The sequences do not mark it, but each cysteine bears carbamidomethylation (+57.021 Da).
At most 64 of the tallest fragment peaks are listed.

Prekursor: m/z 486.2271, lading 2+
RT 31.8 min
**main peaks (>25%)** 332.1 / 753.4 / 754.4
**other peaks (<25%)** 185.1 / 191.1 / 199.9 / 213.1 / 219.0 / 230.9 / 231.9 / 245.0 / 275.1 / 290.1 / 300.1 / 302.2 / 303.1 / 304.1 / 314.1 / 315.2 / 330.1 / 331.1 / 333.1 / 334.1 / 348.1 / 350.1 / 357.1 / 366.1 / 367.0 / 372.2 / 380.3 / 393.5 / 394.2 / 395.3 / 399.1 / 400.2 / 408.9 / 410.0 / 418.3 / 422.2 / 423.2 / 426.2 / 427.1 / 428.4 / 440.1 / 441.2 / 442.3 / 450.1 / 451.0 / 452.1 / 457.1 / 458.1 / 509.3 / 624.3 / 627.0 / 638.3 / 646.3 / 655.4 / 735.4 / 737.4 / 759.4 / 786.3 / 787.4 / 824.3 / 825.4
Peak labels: y3 at 275.1; y4 at 422.2; y5 at 509.3; y6 at 638.3; y7 at 753.4; y8 at 824.3; b2 at 219.0; b3 at 334.1; y7-H2O at 735.4; a2 at 191.1; y7 isotope at 754.4
Leading candidate: FADESFAGK, probability 0.99
PTMs: none; Theoretical neutral mass: 970.4396 Da; Precursor error: +0.0 ppm; Explained intensity: 35%; Bond coverage: 6 of 8; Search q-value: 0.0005; Source protein: Peptidyl-prolyl cis-trans isomerase (CYP A, Q9U664); Protein positions: 93-101; Residues the ladder does not order: A7-K9

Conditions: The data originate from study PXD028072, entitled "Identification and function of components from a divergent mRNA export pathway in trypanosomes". The sample derives from Trypanosoma cruzi Dm28c. Affinity-purified proteins were run into 4–12% NuPAGE gel, silver-stained, excised and digested in-gel with trypsin; peptides were analysed by nano LC-MS/MS on C18 with an Orbitrap (data-dependent CID). Sample details: strain: Dm28c; treatment: pull-down bait TceIF4AIII. Cleavage enzyme: trypsin. Recorded on LTQ Orbitrap XL ETD. Fragments were measured at unit resolution, so match them within 0.5 m/z.